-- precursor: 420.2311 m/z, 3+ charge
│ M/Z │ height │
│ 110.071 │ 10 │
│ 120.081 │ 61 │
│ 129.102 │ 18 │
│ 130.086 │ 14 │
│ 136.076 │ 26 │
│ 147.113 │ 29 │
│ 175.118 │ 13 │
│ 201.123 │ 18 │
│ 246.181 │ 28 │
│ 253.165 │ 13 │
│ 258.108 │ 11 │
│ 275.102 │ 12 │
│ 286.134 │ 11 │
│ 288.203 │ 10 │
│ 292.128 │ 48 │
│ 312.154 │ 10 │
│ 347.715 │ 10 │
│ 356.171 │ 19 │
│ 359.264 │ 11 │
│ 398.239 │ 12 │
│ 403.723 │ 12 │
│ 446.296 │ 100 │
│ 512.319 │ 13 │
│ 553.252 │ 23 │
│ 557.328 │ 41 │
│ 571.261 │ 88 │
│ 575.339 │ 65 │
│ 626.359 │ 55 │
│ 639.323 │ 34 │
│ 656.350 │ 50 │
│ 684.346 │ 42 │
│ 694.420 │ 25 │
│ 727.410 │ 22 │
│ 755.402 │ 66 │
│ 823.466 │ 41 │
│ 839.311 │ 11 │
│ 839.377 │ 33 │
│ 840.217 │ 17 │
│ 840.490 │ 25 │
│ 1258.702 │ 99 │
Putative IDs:
#1 FAHTNIESLVK: near certain, 99%
Molecular formula: C57H91N15O17
Calculated mass: 1257.6717 Da
Intensity explained: 50%
Backbone bonds with an ion: 7 of 10
From protein: Protein disulfide-isomerase A3 (Pdia3, P27773)
Taxon: Mus musculus
Neutral mass: 1257.671 Da
Labelled peaks: 147.113 [y1+]; 246.181 [y2+]; 359.264 [y3+]; 446.296 [y4+]; 575.339 [y5+]; 356.171 [b3+]; 571.261 [b5+]; 286.134 [b5++]; 684.346 [b6+]; 129.102 [y1-H2O+]; 130.086 [y1-NH3+]; 557.328 [y5-H2O+]; 553.252 [b5-H2O+]; 656.350 [a6+]; 201.123 [internal SL]; 110.071 [H immonium]; 120.081 [F immonium]

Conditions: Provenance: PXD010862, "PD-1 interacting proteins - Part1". Taxon: Mus musculus. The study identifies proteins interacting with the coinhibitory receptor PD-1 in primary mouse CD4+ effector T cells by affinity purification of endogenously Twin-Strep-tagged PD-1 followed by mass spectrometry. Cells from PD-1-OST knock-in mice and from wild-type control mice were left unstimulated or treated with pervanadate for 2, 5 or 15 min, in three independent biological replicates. The sample: material: CD4+ effector T cells; extract: Strep-Tactin affinity purification of PD-1 complexes. Digestion enzyme: trypsin. Run on Orbitrap Fusion Lumos. Where isotope peaks gave a fragment's charge, it was converted to its singly charged m/z.